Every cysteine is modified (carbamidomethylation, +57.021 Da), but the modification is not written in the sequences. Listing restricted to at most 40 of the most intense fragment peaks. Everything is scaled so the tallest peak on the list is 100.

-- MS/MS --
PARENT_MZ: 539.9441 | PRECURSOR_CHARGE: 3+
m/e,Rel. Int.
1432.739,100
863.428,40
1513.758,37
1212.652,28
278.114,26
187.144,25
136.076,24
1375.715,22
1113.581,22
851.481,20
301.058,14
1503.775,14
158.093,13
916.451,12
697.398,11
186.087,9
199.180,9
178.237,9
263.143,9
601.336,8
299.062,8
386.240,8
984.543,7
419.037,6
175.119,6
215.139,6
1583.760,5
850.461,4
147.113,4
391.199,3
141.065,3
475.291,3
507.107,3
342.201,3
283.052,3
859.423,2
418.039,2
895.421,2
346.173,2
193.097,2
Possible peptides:
- NAGYVEMRPGSPLAR | firm, 99%
Modifications: none; Elemental formula: C69H112N22O21S; Calculated mass: 1616.8093 Da; Mass error: +0.7 ppm; Intensity explained: 48%; Bonds covered: 8 of 14; Source protein: Insulin receptor substrate 1 (LOC113497656, A0A7E5VXQ7); Location: 637-651; Organism: Trichoplusia ni; Neutral mass: 1616.810 Da
Explained peaks: 136.076 (Imm-Y); 158.093 (a2); 175.119 (y1); 186.087 (b2); 391.199 (internal AGYV); 697.398 (y7); 984.543 (y9); 1113.581 (y10); 1212.652 (y11); 1375.715 (y12); 1432.739 (y13); 1503.775 (y14)

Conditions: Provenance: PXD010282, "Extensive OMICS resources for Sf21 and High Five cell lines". Species listed for the study: Spodoptera frugiperda and Trichoplusia ni. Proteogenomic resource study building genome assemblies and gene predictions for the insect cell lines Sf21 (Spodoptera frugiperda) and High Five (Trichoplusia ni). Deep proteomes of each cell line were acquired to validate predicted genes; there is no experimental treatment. The protease used was trypsin. The software merged each recognised isotope cluster into one peak at charge 1.